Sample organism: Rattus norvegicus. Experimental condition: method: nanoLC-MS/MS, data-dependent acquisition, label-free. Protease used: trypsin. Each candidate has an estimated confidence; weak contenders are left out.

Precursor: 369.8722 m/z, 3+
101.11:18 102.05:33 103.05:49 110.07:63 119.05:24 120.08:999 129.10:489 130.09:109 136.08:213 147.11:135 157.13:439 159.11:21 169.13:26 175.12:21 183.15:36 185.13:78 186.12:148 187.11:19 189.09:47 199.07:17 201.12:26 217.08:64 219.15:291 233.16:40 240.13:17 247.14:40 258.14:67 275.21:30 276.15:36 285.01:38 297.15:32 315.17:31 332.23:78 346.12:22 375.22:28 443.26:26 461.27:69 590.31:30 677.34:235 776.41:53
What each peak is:
immonium K 101.11
immonium E 102.05
immonium F 120.08
y1-H2O+ 129.10
y1-NH3+ 130.09
y1+ 147.11
a2+ 157.13
int(VS-CO) 159.11
b2+ 185.13
int(GK) 186.12
int(VS) 187.11
int(SE-CO) 189.09
int(SE-H2O) 199.07
int(SE) 217.08
int(FV-CO) 219.15
int(FV) 247.14
y2+ 275.21
int(EGK-H2O) 297.15
int(EGK) 315.17
y3+ 332.23
int(SEE) 346.12
y4-H2O+ 443.26
y4+ 461.27
y5+ 590.31
y6+ 677.34
y7+ 776.41
Interpretation: ALFVSEEGKK
Reliability: 99%
Mods: none
Elemental formula: C50H82N12O16
Monoisotopic mass: 1106.5972 Da
Precursor error: -2.2 ppm
Matched intensity: 84%
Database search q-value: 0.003
Precursor neutral mass: 1106.595 Da
Order not fixed by the main ion series: A1-L2